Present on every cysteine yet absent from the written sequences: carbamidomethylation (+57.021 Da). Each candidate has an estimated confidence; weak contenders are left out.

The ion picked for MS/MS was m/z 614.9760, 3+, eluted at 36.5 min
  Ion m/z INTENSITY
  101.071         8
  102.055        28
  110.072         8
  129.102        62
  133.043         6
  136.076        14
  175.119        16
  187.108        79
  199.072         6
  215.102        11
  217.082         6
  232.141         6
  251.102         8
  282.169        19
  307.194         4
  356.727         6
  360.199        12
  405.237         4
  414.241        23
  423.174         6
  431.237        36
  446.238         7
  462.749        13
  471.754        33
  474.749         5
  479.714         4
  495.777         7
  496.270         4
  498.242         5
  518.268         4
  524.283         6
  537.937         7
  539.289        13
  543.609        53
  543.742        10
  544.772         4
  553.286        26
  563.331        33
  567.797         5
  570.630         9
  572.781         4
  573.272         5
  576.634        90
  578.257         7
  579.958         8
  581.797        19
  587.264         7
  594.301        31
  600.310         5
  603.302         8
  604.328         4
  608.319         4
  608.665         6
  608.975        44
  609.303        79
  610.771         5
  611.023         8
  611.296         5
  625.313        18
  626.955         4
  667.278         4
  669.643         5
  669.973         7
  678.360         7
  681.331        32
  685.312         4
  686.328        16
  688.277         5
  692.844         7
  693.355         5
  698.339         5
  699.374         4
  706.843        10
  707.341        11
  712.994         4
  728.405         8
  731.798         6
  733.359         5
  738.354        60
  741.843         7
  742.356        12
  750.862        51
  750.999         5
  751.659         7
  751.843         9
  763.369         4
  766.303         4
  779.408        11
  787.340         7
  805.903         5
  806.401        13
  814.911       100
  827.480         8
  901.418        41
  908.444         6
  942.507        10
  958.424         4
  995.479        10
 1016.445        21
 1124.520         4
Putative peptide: DVKERAKDYGSYAQGR (0.99)
Calculated mass: 1841.9020 Da
Precursor error: +2.2 ppm
Matched intensity: 67%
Precursor neutral mass: 1841.906 Da
Residues the ladder does not order: E4-A6
Ion assignments:
101.071,imm Q
102.055,imm E
136.076,imm Y
175.119,y1
187.108,a2
215.102,b2
232.141,y2
251.102,int. SY
360.199,y3
405.237,b7-H2O 2+
414.241,b7 2+
431.237,y4
462.749,b8-H2O 2+
471.754,b8 2+
543.609,y14 3+
544.772,b9-NH3 2+
553.286,b9 2+
576.634,y15 3+
581.797,b10 2+
594.301,y5
608.975,precursor-H2O 3+
609.303,precursor-NH3 3+
625.313,b11 2+
681.331,y6
699.374,b6
706.843,b12 2+
707.341,b12 2+ M+1
733.359,b13-H2O 2+
738.354,y7
750.862,y13 2+
805.903,y14-H2O 2+
806.401,b14 2+
814.911,y14 2+
827.480,b7
901.418,y8
942.507,b8
1016.445,y9

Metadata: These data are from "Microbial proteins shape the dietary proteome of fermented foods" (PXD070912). Sample conditions: material: tempeh; extract: SDS lysate, S-Trap tryptic peptides. For digestion, trypsin was used. Run on Orbitrap Exploris 480, fragmented with HCD.